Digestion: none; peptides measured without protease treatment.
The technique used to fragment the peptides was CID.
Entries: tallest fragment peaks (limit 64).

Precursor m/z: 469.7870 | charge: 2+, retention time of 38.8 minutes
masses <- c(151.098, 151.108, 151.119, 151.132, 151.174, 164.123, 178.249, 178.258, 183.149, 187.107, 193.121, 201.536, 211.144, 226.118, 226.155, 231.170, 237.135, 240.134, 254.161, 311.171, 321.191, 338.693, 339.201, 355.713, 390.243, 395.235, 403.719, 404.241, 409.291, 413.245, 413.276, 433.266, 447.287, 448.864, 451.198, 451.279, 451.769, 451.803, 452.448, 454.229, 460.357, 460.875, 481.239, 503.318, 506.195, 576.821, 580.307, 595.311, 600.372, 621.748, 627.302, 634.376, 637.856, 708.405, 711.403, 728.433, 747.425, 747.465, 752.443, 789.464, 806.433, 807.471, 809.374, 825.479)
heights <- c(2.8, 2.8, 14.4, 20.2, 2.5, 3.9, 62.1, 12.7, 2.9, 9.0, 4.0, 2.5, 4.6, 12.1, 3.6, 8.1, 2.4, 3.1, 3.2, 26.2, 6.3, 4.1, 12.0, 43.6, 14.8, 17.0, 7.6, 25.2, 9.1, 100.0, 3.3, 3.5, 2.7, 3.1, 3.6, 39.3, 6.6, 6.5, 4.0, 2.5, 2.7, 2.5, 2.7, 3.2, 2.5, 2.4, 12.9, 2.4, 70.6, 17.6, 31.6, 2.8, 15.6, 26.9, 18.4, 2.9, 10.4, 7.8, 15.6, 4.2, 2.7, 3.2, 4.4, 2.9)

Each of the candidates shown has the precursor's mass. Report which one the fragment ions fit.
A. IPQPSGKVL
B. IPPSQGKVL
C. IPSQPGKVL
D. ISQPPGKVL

A, IPQPSGKVL.

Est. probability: 99%
Annotation:
ion	m/z
a2	183.149
b2	211.144
int PQ	226.118
y2	231.170
b3-H2O	321.191
b3	339.201
y7-H2O²⁺	355.713
b8-H2O²⁺	395.235
b8²⁺	404.241
y8²⁺	413.245
y5	503.318
b6	580.307
y6	600.372
b7	708.405
y7-NH3	711.403
y7	728.433
b8-H2O	789.464
b8	807.471
y8	825.479